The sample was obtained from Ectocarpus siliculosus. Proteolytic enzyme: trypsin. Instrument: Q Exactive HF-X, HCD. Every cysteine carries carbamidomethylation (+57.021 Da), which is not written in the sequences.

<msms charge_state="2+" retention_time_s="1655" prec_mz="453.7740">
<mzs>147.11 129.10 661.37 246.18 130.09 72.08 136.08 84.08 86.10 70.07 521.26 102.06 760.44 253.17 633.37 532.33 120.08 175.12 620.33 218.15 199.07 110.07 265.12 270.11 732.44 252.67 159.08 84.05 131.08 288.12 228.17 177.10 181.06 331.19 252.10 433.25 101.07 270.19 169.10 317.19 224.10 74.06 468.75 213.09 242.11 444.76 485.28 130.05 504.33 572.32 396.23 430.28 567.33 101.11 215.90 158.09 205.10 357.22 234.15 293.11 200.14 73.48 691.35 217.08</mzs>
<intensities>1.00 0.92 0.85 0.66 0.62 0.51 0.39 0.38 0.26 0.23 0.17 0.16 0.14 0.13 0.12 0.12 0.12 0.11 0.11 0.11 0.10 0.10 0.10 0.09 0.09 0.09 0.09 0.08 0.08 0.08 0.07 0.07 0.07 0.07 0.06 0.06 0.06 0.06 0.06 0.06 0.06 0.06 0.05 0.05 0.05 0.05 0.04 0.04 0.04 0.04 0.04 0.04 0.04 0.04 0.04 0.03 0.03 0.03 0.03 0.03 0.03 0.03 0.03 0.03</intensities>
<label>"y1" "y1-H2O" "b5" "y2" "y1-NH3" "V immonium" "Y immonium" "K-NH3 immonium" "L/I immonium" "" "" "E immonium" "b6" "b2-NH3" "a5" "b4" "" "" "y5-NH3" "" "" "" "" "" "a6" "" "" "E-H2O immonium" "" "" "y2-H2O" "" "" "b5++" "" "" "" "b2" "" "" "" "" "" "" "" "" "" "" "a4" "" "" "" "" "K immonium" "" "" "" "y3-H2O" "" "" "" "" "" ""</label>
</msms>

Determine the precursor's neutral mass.
905.533 Da. Working: subtract the proton mass 1.00728 from the m/z, then multiply by 2.

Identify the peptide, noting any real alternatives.
LRYVEVK
Match probability: 99%